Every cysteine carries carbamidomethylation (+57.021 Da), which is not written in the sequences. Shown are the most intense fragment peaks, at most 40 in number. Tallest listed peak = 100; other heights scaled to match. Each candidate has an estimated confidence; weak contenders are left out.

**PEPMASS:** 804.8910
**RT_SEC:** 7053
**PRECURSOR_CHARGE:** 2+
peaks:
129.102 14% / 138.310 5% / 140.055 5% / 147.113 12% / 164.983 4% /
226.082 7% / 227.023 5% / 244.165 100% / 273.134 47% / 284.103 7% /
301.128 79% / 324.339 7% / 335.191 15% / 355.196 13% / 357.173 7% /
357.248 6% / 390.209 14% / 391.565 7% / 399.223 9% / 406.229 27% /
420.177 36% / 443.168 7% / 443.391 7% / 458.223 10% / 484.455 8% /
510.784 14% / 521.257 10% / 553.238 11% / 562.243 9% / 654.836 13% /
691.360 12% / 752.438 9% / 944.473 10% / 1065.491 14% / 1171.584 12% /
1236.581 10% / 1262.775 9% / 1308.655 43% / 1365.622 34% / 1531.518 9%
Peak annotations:
m/z 147.113: y1 +K
m/z 244.165: y2 +P
m/z 944.473: y8
m/z 1171.584: y10 +NI
m/z 1308.655: y11 +H
m/z 654.836: y11++
m/z 301.128: b2 +HY
m/z 562.243: b9++
m/z 1236.581: b10 +L
m/z 1365.622: b11 +E
m/z 129.102: y1-H2O
m/z 355.196: y3-H2O
m/z 420.177: b3-H2O
m/z 553.238: b9-H2O++
m/z 273.134: a2
m/z 458.223: int. NTLE
Top hit: HYHNIENNTLEPK
How sure: very high, 99%
Mods: none
Theoretical neutral mass: 1607.7692 Da
Mass error: -1.1 ppm
Cleavages seen: 7 of 12
Observed mass: 1607.767 Da
Residues whose order the peaks leave open: H1-Y2, N4-I5, E6-T9

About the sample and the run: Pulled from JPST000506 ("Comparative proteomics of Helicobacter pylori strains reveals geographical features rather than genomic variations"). Experimental condition: organism: Helicobacter pylori. Enzyme: trypsin.